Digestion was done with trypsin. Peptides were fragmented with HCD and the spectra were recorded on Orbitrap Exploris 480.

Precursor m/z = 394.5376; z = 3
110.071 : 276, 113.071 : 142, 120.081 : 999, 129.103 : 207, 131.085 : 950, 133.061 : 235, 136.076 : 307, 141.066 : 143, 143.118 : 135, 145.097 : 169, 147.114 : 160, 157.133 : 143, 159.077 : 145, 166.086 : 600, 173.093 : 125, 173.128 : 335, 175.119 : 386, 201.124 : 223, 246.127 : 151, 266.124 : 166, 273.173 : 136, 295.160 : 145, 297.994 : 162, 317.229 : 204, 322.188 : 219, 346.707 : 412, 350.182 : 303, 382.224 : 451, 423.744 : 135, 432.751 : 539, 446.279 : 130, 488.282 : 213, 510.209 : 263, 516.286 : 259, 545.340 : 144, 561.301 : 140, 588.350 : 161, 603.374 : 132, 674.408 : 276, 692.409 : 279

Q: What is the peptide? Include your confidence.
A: EGMTAFVEK[+14.0157]R
Conf.: high

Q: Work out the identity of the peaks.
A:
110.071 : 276 none, 113.071 : 142 none, 120.081 : 999 F immonium, 129.103 : 207 none, 131.085 : 950 none, 133.061 : 235 none, 136.076 : 307 none, 141.066 : 143 none, 143.118 : 135 none, 145.097 : 169 none, 147.114 : 160 none, 157.133 : 143 none, 159.077 : 145 a2+, 166.086 : 600 none, 173.093 : 125 none, 173.128 : 335 none, 175.119 : 386 y1+, 201.124 : 223 none, 246.127 : 151 none, 266.124 : 166 none, 273.173 : 136 y4++, 295.160 : 145 none, 297.994 : 162 none, 317.229 : 204 y2+, 322.188 : 219 none, 346.707 : 412 y5++, 350.182 : 303 none, 382.224 : 451 y6++, 423.744 : 135 y7-H2O++, 432.751 : 539 y7++, 446.279 : 130 none, 488.282 : 213 none, 510.209 : 263 none, 516.286 : 259 none, 545.340 : 144 y4+, 561.301 : 140 none, 588.350 : 161 none, 603.374 : 132 none, 674.408 : 276 none, 692.409 : 279 y5+